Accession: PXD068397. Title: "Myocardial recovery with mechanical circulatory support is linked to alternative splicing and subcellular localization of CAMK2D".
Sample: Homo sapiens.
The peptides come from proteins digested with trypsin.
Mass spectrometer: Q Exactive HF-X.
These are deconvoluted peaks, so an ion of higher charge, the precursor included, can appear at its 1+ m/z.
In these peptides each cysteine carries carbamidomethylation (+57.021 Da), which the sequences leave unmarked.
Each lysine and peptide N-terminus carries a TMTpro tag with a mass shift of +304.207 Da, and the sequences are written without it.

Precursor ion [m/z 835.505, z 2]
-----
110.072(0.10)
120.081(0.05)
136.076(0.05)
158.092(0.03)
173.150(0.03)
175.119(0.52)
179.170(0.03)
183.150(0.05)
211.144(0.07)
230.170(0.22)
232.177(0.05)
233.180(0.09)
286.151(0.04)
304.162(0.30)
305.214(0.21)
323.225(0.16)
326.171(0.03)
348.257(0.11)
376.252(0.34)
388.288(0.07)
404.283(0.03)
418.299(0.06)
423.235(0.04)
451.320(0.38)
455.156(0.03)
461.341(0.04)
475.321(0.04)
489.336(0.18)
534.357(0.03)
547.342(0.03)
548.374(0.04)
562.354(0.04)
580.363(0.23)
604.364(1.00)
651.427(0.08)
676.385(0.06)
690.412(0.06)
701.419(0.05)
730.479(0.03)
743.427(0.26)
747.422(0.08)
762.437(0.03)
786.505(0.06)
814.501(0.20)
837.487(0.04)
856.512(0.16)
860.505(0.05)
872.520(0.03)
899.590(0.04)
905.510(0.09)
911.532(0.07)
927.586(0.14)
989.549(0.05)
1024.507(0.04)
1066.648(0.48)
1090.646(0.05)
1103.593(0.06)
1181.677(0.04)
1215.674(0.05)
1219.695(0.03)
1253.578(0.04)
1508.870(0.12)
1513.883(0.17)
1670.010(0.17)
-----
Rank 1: ALDPLLYEK
Confidence in the match: confident, 99%
Modified residues: only the fixed ones
Formula: C66[13C]14H130N12[15N]4O21
Theoretical neutral mass: 1668.9948 Da
Bond coverage: 8 of 8
Species: Homo sapiens
Measured neutral mass: 1668.995 Da
Order not shown by the fragments: none
Annotated peaks: 136.076 (Imm-Y) | 183.150 (PL-CO internal) | 211.144 (PL internal) | 305.214 (cleaved tag) | 326.171 (LDP internal) | 348.257 (a1) | 376.252 (b1) | 451.320 (y1) | 461.341 (a2) | 489.336 (b2) | 562.354 (y2-H2O) | 580.363 (y2) | 604.364 (b3) | 701.419 (b4) | 743.427 (y3) | 786.505 (a5) | 814.501 (b5) | 856.512 (y4) | 899.590 (a6) | 927.586 (b6) | 1066.648 (y6) | 1090.646 (b7) | 1181.677 (y7) | 1219.695 (b8) | 1670.010 (parent)